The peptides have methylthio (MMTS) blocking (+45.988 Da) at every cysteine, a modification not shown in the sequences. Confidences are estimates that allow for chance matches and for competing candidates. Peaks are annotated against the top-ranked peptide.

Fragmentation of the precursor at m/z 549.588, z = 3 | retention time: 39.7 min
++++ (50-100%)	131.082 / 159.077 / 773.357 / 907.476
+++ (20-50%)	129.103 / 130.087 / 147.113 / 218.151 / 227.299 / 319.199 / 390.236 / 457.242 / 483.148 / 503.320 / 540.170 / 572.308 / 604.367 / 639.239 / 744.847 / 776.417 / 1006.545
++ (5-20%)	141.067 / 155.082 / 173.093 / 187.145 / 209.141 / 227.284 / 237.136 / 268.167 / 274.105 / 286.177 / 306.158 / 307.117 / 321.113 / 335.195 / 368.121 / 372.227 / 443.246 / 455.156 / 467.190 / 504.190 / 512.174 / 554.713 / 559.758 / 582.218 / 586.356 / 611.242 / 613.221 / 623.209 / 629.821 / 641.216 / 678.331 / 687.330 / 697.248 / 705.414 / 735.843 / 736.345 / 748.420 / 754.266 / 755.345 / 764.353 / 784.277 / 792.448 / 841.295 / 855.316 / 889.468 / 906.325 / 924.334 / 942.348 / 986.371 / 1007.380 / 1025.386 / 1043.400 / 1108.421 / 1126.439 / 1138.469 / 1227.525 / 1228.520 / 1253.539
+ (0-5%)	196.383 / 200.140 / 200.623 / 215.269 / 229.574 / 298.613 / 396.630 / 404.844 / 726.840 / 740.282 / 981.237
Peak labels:
129.103	y1-H2O+
130.087	y1-NH3+
131.082	a2+
141.067	b2-H2O+
147.113	y1+
155.082	internal AT-H2O
159.077	b2+
173.093	internal AT
200.140	y2-H2O+
209.141	internal HV-CO
218.151	y2+
237.136	internal HV
268.167	internal TLA-H2O
274.105	b3+
286.177	internal TLA
319.199	y3+
321.113	b6++
368.121	internal DDH
372.227	y4-H2O+
390.236	y4+
467.190	internal DDHV
483.148	internal DDDH
503.320	y5+
572.308	y11++
586.356	y6-H2O+
604.367	y6+
613.221	a6+
623.209	b6-H2O+
629.821	y12++
641.216	b6+
678.331	y13-H2O++
687.330	y13++
705.414	y7+
735.843	y14-H2O++
736.345	y14-H2O++ isotope
740.282	b7+
744.847	y14++
764.353	y15-H2O++
773.357	y15++
792.448	y8+
855.316	b8+
889.468	y9-H2O+
907.476	y9+
924.334	b9-H2O+
942.348	b9+
1006.545	y10+
1025.386	b10-H2O+
1043.400	b10+
1126.439	b11-H2O+
Putative peptide: TGDDDHVDSTTLATAK (0.99)
Elemental formula: C66H107N19O30
Theoretical neutral mass: 1645.7431 Da
Matched intensity: 70%
Bonds covered: 15 of 15
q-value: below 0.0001
Neutral mass: 1645.742 Da
Residues whose order the peaks leave open: none

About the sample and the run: The sample was prepared from Arabidopsis thaliana. Proteolytic enzyme: trypsin. Spectra were acquired by HCD fragmentation; the instrument was Orbitrap Exploris 480.